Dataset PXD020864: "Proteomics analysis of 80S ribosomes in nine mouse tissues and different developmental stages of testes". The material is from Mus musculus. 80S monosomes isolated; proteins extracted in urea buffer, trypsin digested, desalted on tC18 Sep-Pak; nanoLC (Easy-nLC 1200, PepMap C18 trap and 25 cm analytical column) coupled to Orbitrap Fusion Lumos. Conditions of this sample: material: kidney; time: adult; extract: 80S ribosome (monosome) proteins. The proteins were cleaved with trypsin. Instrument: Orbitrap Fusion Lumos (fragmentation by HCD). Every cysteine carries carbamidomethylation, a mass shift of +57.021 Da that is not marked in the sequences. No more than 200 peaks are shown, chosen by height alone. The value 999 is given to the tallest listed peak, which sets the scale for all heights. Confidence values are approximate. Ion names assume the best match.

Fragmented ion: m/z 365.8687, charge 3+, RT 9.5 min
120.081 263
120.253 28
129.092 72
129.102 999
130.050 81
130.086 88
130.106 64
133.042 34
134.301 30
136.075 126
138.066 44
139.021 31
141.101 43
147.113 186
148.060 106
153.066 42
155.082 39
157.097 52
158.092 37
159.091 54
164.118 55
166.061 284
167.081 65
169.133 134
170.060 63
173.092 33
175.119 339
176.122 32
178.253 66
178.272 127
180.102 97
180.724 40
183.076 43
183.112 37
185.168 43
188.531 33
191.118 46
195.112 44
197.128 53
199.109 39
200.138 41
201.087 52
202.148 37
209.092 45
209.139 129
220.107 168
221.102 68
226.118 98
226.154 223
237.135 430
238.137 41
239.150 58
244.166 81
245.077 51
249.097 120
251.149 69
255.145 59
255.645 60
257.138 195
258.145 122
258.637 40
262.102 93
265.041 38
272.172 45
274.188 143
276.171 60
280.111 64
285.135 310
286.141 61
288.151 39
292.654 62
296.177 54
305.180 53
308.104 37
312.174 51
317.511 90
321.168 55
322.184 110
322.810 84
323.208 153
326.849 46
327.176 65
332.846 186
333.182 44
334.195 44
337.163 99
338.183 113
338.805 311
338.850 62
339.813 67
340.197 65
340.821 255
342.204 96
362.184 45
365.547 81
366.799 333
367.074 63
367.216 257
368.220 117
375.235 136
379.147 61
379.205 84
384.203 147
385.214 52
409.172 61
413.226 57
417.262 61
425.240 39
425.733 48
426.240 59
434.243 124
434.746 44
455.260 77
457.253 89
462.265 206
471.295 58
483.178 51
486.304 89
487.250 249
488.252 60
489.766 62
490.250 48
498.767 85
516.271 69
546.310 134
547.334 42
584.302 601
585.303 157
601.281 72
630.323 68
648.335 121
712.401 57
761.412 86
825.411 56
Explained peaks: [(148.06, "y1+"), (262.10, "y2+"), (487.25, "y4+"), (584.30, "y5+"), (292.65, "y5++"), (712.40, "y6+"), (238.14, "y6+++"), (498.77, "y8++"), (332.85, "y8+++"), (237.14, "b2+"), (384.20, "b3+"), (305.18, "b5++"), (130.05, "y1-H2O+"), (245.08, "y2-NH3+"), (489.77, "y8-H2O++"), (490.25, "y8-NH3++"), (296.18, "b5-H2O++"), (209.14, "a2+"), (323.21, "int KPP"), (340.20, "int PKN"), (413.23, "int HFK"), (120.08, "immonium F"), (333.18, "y8+++ M+1"), (488.25, "y4+ M+1"), (585.30, "y5+ M+1")]
Ranked matches: {"VHFKPPKNE": "secure"}
Modifications: none
Formula: C51H78N14O13
Intensity explained: 24%
Protein match: Protein MIX23 (Mix23, Q8R3Q6)
Protein's organism: Mus musculus
Order not shown by the fragments: P6-K7